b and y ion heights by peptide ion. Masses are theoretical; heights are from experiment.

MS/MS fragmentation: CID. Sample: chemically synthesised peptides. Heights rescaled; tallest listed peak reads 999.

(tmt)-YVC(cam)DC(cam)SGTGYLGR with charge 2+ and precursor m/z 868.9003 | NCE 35
345.224	30	y3
393.234	210	b1
492.302	170	b2
508.288	30	y4
565.309	60	y5
652.333	90	b3
666.357	50	y6
672.787	20	y12²⁺
723.378	70	y7
767.360	989	b4
810.410	100	y8
927.390	70	b5
970.441	999	y9
1014.422	70	b6
1071.444	50	b7
1085.468	120	y10
1172.491	60	b8
1229.513	100	b9
1245.499	280	y11
1344.567	300	y12
1392.576	110	b10
1505.660	70	b11
1562.682	80	b12

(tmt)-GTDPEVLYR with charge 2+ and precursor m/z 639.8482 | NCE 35
338.182	10	y2
388.239	10	b2
451.266	10	y3
503.266	989	b3
550.335	100	y4
600.319	20	b4
729.362	80	b5
776.430	999	y6
828.430	50	b6
941.514	60	b7
1104.578	60	b8

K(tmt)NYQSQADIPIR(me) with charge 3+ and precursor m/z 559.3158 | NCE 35
189.135	150	y1
302.219	80	y2
314.195	10	y5²⁺
318.189	90	b3²⁺
349.713	10	y6²⁺
382.219	160	b4²⁺
399.271	709	y3
413.743	60	y7²⁺
425.735	140	b5²⁺
457.259	180	y8²⁺
472.308	330	b2
489.764	430	b6²⁺
512.355	190	y4
521.288	60	y9²⁺
525.282	599	b7²⁺
582.796	200	b8²⁺
602.820	60	y10²⁺
627.382	569	y5
635.371	100	b3
639.338	999	b9²⁺
659.841	40	y11²⁺
687.864	170	b10²⁺
698.420	380	y6
744.406	430	b11²⁺
763.430	170	b4
826.478	150	y7
850.462	30	b5
913.510	170	y8
1041.569	10	y9

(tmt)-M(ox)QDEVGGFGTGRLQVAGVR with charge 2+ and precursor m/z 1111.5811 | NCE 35
620.291	250	b3
801.939	999	y16²⁺
898.558	125	y8
923.482	125	y18²⁺
946.480	250	b16²⁺
962.445	125	b7
1024.525	250	b18²⁺
1056.627	250	y10
1473.828	250	y15
1602.871	624	y16

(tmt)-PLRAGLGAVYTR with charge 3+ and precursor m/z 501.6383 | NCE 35
175.119	250	y1
269.653	21	y4²⁺
276.167	62	y2
298.708	250	b3²⁺
333.682	42	y6²⁺
334.226	42	b4²⁺
362.737	104	b5²⁺
390.224	62	y7²⁺
419.279	104	b6²⁺
439.230	562	y3
440.307	291	b2
447.790	270	b7²⁺
454.253	62	y9²⁺
483.308	791	b8²⁺
532.843	916	b9²⁺
538.298	354	y4
588.846	208	y11²⁺
596.408	42	b3
609.336	250	y5
614.374	749	b10²⁺
664.898	603	b11²⁺
666.357	999	y6
667.445	333	b4
724.467	21	b5
779.441	104	y7
836.462	125	y8
837.551	83	b6
907.500	208	y9
965.609	83	b8
1064.678	104	b9

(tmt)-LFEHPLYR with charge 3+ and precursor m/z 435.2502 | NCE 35
175.119	40	y1
274.663	649	y4²⁺
338.182	140	y2
343.254	110	b1
378.716	999	b4²⁺
407.714	10	y6²⁺
427.242	10	b5²⁺
451.266	150	y3
481.248	10	y7²⁺
483.784	30	b6²⁺
490.323	50	b2
548.319	969	y4
565.316	80	b7²⁺
619.365	519	b3
685.378	20	y5
756.424	220	b4

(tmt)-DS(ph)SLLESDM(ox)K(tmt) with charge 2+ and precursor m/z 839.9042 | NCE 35
345.197	539	b1
376.276	150	y1
484.252	20	y6²⁺
512.195	270	b2
523.311	999	y2
584.310	10	y8²⁺
599.228	70	b3
638.338	120	y3
712.312	370	b4
725.370	629	y4
825.396	450	b5
854.413	310	y5
954.438	609	b6
967.497	430	y6
1041.470	40	b7
1080.581	170	y7
1156.497	869	b8
1167.613	759	y8
1303.533	80	b9
1334.611	350	y9

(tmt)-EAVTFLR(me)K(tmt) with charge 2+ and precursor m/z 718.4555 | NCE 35
359.213	619	b1
376.276	999	y1
403.776	40	y4²⁺
430.250	729	b2
454.300	80	y5²⁺
503.834	40	y6²⁺
529.318	769	b3
530.821	330	b7²⁺
539.353	949	y7²⁺
546.393	90	y2
630.366	400	b4
659.477	300	y3
777.434	400	b5
806.545	230	y4
890.518	569	b6
907.593	769	y5
1006.661	430	y6
1060.635	370	b7
1077.698	649	y7

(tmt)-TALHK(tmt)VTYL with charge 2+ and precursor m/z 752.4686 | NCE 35
331.218	20	b1
402.255	40	b2
505.332	150	b5²⁺
515.339	60	b3
554.866	160	b6²⁺
587.363	10	y8²⁺
605.390	170	b7²⁺
652.398	999	b4
686.921	240	b8²⁺
852.539	50	y5
989.598	70	y6
1102.682	30	y7
1173.719	30	y8